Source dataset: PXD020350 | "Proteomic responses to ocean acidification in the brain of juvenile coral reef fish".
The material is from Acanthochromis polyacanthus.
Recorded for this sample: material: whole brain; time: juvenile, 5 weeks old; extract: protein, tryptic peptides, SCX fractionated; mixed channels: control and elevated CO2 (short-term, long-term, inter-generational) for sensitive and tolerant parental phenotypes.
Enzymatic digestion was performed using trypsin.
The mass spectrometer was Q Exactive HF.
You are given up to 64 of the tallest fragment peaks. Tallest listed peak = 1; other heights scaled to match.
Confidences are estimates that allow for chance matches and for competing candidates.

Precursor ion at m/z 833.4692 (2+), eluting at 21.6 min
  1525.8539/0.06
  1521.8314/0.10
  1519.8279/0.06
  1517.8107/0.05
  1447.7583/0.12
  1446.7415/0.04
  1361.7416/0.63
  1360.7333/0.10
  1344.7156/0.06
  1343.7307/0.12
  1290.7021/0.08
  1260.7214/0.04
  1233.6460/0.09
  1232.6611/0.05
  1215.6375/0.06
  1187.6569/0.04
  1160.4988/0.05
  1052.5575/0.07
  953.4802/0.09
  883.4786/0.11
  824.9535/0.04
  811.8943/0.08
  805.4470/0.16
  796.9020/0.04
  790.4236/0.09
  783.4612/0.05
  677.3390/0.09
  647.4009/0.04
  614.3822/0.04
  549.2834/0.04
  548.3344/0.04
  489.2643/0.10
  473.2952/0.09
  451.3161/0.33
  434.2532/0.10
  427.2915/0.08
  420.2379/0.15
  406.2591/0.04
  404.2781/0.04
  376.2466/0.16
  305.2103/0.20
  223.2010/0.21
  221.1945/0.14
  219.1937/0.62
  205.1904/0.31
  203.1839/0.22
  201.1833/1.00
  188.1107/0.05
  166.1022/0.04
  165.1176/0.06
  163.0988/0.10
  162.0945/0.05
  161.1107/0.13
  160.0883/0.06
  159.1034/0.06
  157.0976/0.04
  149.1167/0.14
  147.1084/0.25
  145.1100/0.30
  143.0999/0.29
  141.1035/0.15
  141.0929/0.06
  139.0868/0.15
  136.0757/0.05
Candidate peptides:
* [iTRAQ8plex]-DEQLYVYK[iTRAQ8plex] | 90%
Mods: an iTRAQ 8-plex tag on the N-terminus and an iTRAQ 8-plex tag on K8; Elemental formula: C63[13C]14H120N16[15N]2O22; Monoisotopic mass: 1664.9235 Da; Bonds covered: 7 of 7; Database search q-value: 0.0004; Source protein: Hemopexin (A0A3Q1EJR0); Residues: 335-342; Protein's organism: Acanthochromis polyacanthus; Measured neutral mass: 1664.924 Da; Order taken from the database: none
Identified fragments:
  1525.8539/0.06 = unknown
  1521.8314/0.10 = unknown
  1519.8279/0.06 = unknown
  1517.8107/0.05 = unknown
  1447.7583/0.12 = unknown
  1446.7415/0.04 = unknown
  1361.7416/0.63 = unknown
  1360.7333/0.10 = unknown
  1344.7156/0.06 = unknown
  1343.7307/0.12 = unknown
  1290.7021/0.08 = unknown
  1260.7214/0.04 = unknown
  1233.6460/0.09 = unknown
  1232.6611/0.05 = unknown
  1215.6375/0.06 = b7
  1187.6569/0.04 = unknown
  1160.4988/0.05 = unknown
  1052.5575/0.07 = b6
  953.4802/0.09 = b5
  883.4786/0.11 = unknown
  824.9535/0.04 = prec-NH3^2
  811.8943/0.08 = unknown
  805.4470/0.16 = unknown
  796.9020/0.04 = unknown
  790.4236/0.09 = b4
  783.4612/0.05 = unknown
  677.3390/0.09 = b3
  647.4009/0.04 = unknown
  614.3822/0.04 = y2
  549.2834/0.04 = b2
  548.3344/0.04 = unknown
  489.2643/0.10 = unknown
  473.2952/0.09 = unknown
  451.3161/0.33 = y1
  434.2532/0.10 = unknown
  427.2915/0.08 = unknown
  420.2379/0.15 = b1
  406.2591/0.04 = unknown
  404.2781/0.04 = unknown
  376.2466/0.16 = unknown
  305.2103/0.20 = whole tag
  223.2010/0.21 = unknown
  221.1945/0.14 = unknown
  219.1937/0.62 = unknown
  205.1904/0.31 = unknown
  203.1839/0.22 = unknown
  201.1833/1.00 = unknown
  188.1107/0.05 = unknown
  166.1022/0.04 = unknown
  165.1176/0.06 = unknown
  163.0988/0.10 = unknown
  162.0945/0.05 = unknown
  161.1107/0.13 = unknown
  160.0883/0.06 = unknown
  159.1034/0.06 = unknown
  157.0976/0.04 = unknown
  149.1167/0.14 = unknown
  147.1084/0.25 = unknown
  145.1100/0.30 = unknown
  143.0999/0.29 = unknown
  141.1035/0.15 = unknown
  141.0929/0.06 = unknown
  139.0868/0.15 = unknown
  136.0757/0.05 = imm Y